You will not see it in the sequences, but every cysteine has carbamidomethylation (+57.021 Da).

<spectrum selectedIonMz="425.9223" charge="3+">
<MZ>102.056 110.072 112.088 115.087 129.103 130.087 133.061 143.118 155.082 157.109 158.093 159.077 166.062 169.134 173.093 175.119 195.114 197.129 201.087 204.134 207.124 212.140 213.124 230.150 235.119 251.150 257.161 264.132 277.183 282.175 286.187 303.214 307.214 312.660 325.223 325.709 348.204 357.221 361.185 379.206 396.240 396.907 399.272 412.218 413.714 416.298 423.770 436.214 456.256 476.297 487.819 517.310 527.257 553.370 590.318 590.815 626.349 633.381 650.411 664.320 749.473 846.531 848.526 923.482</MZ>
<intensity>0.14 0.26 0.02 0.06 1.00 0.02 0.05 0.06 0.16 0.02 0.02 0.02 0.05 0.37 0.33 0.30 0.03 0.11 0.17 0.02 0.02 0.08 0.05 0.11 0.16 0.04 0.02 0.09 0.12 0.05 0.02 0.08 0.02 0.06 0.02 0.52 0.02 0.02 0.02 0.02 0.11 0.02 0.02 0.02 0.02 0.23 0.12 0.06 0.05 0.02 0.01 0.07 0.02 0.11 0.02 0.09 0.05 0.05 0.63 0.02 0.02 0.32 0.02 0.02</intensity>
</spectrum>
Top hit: AETKPVPHIKR
Certainty: very strong, 99%
Modifications: none
Formula: C57H98N18O15
Monoisotopic mass: 1274.7459 Da
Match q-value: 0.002
Protein: Cytochrome c oxidase subunit 4, mitochondrial (cox-4, P06809)
Position in protein: 33-43
Interpreted peaks: 102.06 is imm E, 110.07 is imm H, 112.09 is imm R-NH3, 157.11 is y1-H2O, 158.09 is y1-NH3, 169.13 is internal PV-CO, 173.09 is a2, 175.12 is y1, 197.13 is internal PV, 201.09 is b2, 207.12 is internal PH-CO, 212.14 is internal TK-H2O, 230.15 is internal TK, 235.12 is internal PH, 251.15 is internal HI, 277.18 is y4++, 286.19 is y2-NH3, 303.21 is y2, 325.22 is internal KPV, 325.71 is y5++, 348.20 is internal PHI, 399.27 is y3-NH3, 412.22 is b4-H2O, 416.30 is y3, 423.77 is y7++, 476.30 is internal PHIK, 487.82 is y8++, 626.35 is b6, 633.38 is y5-NH3, 650.41 is y5, 749.47 is y6, 846.53 is y7

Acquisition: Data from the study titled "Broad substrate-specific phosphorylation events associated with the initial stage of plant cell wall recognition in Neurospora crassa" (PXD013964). Sample organism: Neurospora crassa. Conditions of this sample: strain: FGSC 2489; genotype: wild type; medium: Vogel's salts, pre-grown on 2% sucrose; treatment: D-galacturonic acid + L-rhamnose; dose: 1 mM each; time: 2 minute. Enzyme used for proteolysis: trypsin. MS instrument: Q Exactive.